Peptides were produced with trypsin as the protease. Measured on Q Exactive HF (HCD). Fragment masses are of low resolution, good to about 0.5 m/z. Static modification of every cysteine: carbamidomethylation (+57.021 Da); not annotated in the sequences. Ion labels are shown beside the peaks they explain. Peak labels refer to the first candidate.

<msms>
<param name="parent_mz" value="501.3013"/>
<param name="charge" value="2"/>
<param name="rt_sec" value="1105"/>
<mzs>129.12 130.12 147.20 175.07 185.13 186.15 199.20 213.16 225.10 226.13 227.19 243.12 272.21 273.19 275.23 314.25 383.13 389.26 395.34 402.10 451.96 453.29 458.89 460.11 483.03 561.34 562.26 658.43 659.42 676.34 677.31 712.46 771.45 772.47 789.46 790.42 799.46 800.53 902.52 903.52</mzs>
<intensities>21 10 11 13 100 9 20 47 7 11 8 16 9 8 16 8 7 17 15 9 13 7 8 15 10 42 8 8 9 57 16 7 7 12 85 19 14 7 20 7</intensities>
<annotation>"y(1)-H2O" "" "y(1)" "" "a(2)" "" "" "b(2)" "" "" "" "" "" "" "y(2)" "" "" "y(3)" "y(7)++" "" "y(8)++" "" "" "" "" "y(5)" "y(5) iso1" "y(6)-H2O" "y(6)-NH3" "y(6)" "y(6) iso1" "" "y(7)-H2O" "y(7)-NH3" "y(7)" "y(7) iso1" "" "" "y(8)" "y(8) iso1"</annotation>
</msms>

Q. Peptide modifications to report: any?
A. No modification to report.

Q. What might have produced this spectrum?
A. {"VLLDTANKK": "99%"}

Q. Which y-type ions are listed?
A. y1, y2, y3, y5, y6, y7 and y8.